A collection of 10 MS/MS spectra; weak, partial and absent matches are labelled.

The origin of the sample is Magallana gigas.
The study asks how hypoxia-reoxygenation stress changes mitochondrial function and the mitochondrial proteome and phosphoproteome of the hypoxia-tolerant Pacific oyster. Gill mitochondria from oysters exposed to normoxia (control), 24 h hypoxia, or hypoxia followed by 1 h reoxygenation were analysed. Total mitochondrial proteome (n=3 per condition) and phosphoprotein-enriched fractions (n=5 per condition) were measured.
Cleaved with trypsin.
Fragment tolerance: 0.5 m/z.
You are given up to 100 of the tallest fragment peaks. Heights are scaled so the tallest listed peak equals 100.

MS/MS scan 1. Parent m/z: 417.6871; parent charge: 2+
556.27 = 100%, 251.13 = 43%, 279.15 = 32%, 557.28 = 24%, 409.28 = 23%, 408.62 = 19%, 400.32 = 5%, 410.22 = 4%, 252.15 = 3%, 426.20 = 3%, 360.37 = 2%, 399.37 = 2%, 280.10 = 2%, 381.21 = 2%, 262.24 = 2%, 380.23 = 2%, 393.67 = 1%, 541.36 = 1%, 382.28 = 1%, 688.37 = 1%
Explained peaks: no assignments
Peptide: no confident match

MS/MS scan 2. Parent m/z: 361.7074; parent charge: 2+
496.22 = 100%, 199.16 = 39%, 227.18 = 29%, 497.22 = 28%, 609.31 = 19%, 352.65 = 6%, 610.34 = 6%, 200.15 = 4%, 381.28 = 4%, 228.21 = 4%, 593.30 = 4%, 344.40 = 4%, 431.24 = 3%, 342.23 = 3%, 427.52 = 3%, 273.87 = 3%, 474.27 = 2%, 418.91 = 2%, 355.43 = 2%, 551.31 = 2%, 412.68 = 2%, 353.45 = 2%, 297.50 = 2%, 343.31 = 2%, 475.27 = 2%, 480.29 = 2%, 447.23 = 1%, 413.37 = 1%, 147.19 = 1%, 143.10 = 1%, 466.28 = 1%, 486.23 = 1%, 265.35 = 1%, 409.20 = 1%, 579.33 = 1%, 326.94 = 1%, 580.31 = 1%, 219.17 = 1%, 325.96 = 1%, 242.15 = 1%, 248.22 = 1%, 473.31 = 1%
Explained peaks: no assignments
Peptide: none found

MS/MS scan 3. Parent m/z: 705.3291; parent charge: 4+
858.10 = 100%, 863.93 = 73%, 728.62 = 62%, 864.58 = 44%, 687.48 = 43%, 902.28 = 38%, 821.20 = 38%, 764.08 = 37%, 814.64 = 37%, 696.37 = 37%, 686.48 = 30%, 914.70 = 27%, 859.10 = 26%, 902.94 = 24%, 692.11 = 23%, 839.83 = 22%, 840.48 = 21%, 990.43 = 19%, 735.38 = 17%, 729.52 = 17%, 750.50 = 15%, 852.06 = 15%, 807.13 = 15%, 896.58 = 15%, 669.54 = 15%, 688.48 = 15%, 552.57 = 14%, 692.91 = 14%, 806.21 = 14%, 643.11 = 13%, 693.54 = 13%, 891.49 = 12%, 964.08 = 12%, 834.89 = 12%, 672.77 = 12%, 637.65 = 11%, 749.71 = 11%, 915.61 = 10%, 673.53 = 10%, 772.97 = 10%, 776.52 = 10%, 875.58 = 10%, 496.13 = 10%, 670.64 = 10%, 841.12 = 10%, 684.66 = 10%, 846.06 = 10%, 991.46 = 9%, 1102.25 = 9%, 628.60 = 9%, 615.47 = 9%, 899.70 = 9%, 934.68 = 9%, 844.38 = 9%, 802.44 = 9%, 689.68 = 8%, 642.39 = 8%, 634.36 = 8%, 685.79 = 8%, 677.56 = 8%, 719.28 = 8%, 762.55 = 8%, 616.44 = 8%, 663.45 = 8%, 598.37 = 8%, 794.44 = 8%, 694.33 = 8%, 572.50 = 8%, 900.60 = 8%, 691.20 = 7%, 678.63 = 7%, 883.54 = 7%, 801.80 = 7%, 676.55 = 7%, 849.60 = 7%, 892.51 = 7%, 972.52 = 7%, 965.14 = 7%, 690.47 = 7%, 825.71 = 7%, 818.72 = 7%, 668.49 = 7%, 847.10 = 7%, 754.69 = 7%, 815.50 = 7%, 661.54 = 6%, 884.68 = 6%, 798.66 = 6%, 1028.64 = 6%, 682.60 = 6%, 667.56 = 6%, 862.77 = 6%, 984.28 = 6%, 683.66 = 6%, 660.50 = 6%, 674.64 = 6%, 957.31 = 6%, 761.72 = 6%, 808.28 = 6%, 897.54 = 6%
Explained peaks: no assignments
Peptide: not identified

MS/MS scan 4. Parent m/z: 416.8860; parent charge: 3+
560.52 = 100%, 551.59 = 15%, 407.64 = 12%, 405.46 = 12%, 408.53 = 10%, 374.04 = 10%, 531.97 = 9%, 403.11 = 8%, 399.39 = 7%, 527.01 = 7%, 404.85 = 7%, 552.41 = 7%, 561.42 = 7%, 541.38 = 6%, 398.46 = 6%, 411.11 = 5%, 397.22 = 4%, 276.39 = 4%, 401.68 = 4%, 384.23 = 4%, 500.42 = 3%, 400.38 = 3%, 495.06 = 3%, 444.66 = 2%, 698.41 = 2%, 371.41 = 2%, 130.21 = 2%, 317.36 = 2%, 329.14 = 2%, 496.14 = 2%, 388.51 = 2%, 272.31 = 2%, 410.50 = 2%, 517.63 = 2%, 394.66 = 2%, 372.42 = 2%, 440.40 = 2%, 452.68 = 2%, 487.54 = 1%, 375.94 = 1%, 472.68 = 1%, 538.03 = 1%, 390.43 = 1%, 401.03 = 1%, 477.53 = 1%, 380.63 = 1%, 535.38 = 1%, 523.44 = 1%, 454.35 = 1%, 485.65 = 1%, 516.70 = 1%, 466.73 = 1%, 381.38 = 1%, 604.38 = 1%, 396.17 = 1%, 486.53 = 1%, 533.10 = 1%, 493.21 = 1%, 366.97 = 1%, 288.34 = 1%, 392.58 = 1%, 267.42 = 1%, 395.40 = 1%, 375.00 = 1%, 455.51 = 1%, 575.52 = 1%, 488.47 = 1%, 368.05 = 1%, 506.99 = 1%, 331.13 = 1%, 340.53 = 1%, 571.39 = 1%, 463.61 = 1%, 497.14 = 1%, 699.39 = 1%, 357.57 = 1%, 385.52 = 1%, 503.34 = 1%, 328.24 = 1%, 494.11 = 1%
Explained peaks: {"276.39": "y5²⁺", "317.36": "y3", "374.04": "y11³⁺", "398.46": "b8²⁺", "531.97": "y10²⁺", "551.59": "y5 or y11-H2O²⁺", "560.52": "y11²⁺", "698.41": "b7", "699.39": "b7 13C"}
Peptide: [+42.0106]-SGGRPSNPHGLK 0.85
Formula: C52H85N19O17
Error: -0.7 ppm
Order not shown by the fragments: G3-N7, G10-K12

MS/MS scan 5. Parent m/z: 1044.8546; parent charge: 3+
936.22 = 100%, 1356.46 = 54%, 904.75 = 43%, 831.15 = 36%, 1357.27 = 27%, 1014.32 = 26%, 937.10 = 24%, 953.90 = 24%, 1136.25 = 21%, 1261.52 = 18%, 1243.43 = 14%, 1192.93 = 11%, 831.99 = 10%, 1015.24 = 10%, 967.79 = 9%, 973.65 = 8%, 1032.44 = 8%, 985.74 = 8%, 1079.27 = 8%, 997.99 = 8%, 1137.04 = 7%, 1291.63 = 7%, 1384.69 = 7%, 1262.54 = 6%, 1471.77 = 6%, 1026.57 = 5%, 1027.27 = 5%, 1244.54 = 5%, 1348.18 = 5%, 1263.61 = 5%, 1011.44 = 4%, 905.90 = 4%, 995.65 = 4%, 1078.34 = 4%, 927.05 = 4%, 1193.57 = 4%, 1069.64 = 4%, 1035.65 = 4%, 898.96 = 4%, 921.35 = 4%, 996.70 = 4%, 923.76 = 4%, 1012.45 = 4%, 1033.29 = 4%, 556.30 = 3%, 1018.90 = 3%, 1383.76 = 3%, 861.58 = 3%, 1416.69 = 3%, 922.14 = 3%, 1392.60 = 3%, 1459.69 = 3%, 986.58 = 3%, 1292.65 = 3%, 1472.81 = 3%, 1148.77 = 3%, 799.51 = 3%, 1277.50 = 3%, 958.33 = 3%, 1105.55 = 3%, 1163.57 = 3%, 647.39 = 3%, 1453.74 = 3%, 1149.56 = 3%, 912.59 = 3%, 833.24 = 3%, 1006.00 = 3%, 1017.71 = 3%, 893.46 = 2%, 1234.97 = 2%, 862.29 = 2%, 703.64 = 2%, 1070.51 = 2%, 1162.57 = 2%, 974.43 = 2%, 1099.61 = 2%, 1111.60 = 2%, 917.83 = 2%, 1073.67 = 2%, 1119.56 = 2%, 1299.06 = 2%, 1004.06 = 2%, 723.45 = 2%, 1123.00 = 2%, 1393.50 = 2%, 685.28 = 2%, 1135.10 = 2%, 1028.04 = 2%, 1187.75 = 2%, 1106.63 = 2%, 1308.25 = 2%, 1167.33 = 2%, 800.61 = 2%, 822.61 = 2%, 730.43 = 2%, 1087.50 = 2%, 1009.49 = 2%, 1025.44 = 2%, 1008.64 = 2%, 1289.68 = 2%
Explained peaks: no assignments
Peptide: unidentified

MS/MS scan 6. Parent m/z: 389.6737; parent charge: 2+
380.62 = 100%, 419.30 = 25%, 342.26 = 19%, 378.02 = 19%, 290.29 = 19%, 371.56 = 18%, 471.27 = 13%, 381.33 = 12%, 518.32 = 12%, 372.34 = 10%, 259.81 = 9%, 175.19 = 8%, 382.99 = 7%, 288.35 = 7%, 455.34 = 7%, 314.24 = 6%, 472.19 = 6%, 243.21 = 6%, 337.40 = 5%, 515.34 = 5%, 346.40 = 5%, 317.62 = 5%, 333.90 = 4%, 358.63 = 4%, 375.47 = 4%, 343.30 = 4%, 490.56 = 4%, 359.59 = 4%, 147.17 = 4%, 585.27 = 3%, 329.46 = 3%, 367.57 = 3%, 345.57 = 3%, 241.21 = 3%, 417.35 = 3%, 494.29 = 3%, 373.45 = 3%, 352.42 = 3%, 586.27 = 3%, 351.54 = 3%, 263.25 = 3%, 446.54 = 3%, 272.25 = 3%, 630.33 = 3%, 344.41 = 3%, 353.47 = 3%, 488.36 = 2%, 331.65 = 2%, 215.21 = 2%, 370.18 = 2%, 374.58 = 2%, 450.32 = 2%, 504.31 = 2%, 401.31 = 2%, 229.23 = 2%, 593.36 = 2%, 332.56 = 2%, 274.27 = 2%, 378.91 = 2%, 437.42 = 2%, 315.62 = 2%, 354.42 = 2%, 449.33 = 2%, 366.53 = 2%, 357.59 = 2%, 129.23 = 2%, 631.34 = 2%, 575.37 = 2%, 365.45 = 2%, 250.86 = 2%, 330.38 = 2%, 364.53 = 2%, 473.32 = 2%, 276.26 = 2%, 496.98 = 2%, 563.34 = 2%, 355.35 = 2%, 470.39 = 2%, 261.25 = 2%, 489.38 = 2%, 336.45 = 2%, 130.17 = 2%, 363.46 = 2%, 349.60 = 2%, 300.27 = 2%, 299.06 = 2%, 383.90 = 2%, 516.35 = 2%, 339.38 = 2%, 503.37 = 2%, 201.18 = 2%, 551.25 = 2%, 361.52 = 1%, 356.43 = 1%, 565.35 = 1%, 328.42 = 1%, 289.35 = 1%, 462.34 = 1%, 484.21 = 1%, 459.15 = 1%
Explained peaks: no assignments
Peptide: not identified

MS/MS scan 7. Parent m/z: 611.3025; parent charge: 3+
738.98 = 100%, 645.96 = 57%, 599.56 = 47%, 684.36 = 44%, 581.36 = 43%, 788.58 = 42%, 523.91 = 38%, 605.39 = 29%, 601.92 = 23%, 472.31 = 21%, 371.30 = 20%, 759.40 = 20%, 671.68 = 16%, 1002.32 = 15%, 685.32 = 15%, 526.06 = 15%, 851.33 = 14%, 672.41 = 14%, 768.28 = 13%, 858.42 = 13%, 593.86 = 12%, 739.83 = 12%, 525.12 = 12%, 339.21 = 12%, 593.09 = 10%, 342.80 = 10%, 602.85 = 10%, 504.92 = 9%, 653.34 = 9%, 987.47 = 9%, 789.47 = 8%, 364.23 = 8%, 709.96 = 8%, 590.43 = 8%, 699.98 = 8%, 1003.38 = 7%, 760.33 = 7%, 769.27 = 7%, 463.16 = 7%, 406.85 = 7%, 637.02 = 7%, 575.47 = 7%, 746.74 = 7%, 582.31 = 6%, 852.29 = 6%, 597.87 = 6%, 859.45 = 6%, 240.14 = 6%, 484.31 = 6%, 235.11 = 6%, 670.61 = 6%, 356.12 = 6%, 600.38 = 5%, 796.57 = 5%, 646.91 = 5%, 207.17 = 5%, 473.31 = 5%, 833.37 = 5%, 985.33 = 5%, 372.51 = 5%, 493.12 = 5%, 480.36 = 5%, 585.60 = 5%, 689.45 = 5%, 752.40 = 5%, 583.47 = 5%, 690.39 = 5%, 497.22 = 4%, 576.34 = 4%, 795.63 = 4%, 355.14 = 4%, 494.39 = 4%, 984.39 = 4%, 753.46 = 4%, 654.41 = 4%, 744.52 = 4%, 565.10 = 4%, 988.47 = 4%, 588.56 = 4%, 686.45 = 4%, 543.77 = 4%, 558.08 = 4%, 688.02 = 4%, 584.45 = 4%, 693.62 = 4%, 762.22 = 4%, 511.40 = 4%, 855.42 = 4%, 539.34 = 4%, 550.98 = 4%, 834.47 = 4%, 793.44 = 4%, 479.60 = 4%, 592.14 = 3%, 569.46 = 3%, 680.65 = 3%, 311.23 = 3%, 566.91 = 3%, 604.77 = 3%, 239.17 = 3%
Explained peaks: {"339.21": "b3-NH3", "342.80": "y6²⁺", "356.12": "b3", "472.31": "y4", "473.31": "y4 13C", "523.91": "y9²⁺", "526.06": "y13³⁺", "581.36": "y10²⁺", "605.39": "p-H2O³⁺", "645.96": "y11²⁺", "653.34": "b5-H2O", "654.41": "b5-H2O 13C", "684.36": "y6", "685.32": "y6 13C", "738.98": "y12²⁺", "768.28": "b6-H2O", "788.58": "y13²⁺"}
Peptide: QQVWEDSFKPDSPIR 0.99
Formula: C82H122N22O26
Error: -2.4 ppm
Order not shown by the fragments: S7-K9, P10-D11, S12-R15

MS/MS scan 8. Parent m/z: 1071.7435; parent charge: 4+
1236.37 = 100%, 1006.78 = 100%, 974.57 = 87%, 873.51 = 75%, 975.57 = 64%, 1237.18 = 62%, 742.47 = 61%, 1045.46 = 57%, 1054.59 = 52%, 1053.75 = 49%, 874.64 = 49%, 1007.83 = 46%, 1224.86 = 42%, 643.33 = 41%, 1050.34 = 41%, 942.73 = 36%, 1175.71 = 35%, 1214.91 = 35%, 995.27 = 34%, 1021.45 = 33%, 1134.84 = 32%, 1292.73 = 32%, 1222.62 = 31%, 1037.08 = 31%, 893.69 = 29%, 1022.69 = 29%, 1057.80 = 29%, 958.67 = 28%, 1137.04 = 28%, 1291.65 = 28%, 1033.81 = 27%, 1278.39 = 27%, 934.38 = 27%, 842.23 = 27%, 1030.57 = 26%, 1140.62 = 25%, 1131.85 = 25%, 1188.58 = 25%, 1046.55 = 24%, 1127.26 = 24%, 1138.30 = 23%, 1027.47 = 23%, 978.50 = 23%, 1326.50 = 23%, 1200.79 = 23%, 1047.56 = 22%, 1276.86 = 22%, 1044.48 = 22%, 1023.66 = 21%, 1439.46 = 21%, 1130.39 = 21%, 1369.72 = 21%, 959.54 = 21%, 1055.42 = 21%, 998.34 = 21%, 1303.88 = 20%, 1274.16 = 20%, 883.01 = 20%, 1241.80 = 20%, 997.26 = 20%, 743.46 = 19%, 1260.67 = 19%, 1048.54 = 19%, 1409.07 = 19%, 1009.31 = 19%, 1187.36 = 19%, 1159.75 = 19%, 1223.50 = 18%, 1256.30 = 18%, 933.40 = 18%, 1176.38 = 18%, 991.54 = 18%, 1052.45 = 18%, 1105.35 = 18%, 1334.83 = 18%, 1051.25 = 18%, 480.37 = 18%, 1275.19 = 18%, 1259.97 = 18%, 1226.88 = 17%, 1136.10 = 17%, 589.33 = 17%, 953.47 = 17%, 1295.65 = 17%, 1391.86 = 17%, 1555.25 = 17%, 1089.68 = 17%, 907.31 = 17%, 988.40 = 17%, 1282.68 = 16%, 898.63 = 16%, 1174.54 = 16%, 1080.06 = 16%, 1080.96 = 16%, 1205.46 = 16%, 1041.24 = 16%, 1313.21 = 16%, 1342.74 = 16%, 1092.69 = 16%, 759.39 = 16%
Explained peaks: no assignments
Peptide: not identified

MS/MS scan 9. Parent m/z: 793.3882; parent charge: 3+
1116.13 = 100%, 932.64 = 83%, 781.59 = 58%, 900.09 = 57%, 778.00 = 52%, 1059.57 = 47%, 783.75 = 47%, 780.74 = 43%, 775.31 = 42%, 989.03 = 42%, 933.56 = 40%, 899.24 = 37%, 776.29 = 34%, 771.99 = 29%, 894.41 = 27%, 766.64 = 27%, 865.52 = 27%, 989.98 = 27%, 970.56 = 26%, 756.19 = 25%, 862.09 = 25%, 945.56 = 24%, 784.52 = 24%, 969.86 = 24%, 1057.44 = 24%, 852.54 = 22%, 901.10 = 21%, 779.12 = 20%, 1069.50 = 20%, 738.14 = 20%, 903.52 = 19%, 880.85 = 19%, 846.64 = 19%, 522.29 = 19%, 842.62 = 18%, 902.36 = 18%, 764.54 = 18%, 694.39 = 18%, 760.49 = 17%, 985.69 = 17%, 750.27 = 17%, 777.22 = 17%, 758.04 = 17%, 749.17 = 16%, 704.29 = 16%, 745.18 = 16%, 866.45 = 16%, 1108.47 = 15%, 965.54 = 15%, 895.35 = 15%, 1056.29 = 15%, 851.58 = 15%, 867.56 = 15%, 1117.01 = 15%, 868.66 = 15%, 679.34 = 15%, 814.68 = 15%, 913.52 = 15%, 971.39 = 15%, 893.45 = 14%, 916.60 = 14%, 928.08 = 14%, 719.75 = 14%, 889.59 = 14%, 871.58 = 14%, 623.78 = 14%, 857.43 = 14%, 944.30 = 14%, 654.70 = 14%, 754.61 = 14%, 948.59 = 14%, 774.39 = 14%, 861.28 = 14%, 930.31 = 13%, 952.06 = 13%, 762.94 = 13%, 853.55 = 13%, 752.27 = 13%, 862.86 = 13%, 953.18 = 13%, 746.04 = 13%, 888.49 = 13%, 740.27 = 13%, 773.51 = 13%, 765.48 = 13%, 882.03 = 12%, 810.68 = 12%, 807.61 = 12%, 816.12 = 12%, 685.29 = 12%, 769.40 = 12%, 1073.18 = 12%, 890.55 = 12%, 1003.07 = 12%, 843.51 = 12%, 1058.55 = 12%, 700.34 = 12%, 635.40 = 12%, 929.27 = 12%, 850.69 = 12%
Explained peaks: no assignments
Peptide: no peptide assigned

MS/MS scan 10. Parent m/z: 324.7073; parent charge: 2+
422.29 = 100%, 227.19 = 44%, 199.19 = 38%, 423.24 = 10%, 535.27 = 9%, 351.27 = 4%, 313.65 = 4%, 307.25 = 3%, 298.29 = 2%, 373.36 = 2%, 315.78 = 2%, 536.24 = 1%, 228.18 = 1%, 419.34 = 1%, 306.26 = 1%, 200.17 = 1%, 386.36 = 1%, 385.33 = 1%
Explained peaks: no assignments
Peptide: not identified